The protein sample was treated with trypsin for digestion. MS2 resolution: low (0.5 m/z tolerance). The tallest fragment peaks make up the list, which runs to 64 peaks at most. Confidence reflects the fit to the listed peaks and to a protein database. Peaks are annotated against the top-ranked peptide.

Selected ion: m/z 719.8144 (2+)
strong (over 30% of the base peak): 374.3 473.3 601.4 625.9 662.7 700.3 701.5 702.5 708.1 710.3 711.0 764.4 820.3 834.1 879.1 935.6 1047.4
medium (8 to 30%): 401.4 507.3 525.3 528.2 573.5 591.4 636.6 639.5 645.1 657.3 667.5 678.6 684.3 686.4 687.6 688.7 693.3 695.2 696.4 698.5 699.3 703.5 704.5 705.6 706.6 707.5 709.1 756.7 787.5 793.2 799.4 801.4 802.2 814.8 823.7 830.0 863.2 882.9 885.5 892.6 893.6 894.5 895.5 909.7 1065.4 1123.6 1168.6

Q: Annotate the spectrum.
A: y3 +AQR 374.3, y4 +V 473.3, y5 +Q 601.4, y6 +Y 764.4, y9 +DDE 1123.6, b8 1065.4, b4-H2O 528.2, b5-H2O 657.3, b6-H2O 820.3, b8-H2O 1047.4, p-H2O²⁺ 711.0

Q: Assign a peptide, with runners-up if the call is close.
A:
1. EWDDEYQVAQR: very high, 99%

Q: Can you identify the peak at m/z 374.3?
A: The peak at m/z 374.3 is y3: the last 3 residues (AQR), charge 1+.

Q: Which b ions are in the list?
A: b8.

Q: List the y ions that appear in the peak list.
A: y3, y4, y5, y6 and y9.

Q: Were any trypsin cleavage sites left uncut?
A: Count: 0.